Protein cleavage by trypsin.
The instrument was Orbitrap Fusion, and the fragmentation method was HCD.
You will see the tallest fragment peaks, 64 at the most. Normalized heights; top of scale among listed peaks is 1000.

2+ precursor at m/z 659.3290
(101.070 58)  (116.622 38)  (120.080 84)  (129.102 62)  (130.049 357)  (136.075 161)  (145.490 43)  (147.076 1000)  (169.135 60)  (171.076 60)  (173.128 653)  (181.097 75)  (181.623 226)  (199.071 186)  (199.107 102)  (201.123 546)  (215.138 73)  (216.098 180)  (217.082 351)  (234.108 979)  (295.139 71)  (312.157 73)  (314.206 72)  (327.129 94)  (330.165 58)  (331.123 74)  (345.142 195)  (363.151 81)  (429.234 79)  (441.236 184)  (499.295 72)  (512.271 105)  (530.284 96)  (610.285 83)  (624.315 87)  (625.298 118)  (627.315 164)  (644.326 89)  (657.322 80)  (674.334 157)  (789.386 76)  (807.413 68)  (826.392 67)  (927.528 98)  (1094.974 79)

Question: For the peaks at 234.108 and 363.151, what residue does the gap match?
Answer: The gap amounts to 129.043; the matching residue is glutamate (E) at residue mass 129.043.

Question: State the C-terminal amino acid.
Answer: Q, glutamine.

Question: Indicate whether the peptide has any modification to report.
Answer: Nope.

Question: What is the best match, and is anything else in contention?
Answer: SLLDTNPTIESQ
How sure: 0.99

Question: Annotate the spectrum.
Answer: immonium Q = 101.070 | y1-NH3 = 130.049 | y1 = 147.076 | a2 = 173.128 | internal-PT-H2O = 181.097 | internal-PT = 199.107 | b2 = 201.123 | internal-TI = 215.138 | y2-H2O = 216.098 | y2-NH3 = 217.082 | y2 = 234.108 | internal-LDT-H2O = 312.157 | b3 = 314.206 | internal-LDT = 330.165 | internal-DTN = 331.123 | y3-H2O = 345.142 | y3 = 363.151 | b4 = 429.234 | internal-PTIE = 441.236 | b5-H2O = 512.271 | b5 = 530.284 | b6 = 644.326 | y6 = 674.334

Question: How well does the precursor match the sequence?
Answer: The expected m/z is 659.3303, making the error -1.9 ppm.